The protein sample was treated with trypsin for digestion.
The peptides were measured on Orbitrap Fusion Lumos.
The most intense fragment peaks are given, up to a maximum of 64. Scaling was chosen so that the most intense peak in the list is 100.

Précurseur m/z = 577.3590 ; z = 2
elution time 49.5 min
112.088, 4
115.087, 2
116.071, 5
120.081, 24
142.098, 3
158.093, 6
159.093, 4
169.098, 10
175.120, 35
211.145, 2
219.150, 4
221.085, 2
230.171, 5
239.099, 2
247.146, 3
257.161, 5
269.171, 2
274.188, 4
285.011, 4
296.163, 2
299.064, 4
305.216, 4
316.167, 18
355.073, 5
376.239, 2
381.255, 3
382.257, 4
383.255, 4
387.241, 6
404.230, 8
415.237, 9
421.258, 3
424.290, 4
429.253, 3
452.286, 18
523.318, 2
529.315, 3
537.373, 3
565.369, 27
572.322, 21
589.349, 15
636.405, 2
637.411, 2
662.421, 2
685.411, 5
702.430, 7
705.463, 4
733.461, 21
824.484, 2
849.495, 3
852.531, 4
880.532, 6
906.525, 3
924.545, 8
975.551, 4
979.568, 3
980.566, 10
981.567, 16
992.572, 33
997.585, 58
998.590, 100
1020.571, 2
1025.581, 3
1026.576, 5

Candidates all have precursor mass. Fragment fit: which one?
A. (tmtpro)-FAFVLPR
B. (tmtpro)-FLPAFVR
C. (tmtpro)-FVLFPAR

The peptide is (tmtpro)-FLPAFVR (B). Matched b and y ion counts: 4 for A, 10 for B and 3 for C.

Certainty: 99%
Identified fragments: 112.088 [imm. R-NH3] | 120.081 [imm. F] | 158.093 [y1-NH3] | 175.120 [y1] | 257.161 [y2-NH3] | 274.188 [y2] | 305.216 [tag ion] | 316.167 [int(PAF)] | 404.230 [y3-NH3] | 415.237 [int(PAFV)] | 421.258 [y3] | 424.290 [a1] | 429.253 [int(LPAF)] | 452.286 [b1] | 537.373 [a2] | 565.369 [b2] | 572.322 [y5-NH3] | 589.349 [y5] | 662.421 [b3] | 685.411 [y6-NH3] | 702.430 [y6] | 705.463 [a4] | 733.461 [b4] | 852.531 [a5] | 880.532 [b5]